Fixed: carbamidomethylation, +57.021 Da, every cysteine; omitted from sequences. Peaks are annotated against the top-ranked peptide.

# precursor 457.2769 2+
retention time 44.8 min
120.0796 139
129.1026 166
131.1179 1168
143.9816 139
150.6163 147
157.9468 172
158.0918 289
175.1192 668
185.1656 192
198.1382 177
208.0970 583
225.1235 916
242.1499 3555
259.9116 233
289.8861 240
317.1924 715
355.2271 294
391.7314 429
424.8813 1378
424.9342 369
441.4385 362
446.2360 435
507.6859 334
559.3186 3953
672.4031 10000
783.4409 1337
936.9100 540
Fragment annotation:
- y1, 175.1192
- y3, 317.1924
- y4, 446.2360
- y5, 559.3186
- y6, 672.4031
- b2, 242.1499
- y1-NH3, 158.0918
- y7-NH3, 783.4409
- y7-H2O²⁺, 391.7314
- b2-NH3, 225.1235
Peptide: LQILEAAR, 99%
Mods: none | Precursor mass error: -0.0 ppm | Intensity explained: 77% | Bond coverage: 5 of 7

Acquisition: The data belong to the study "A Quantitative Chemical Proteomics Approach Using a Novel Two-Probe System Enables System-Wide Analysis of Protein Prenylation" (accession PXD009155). Species in the dataset: Homo sapiens and Mus musculus. Protein cleavage by trypsin. Measured on Q Exactive.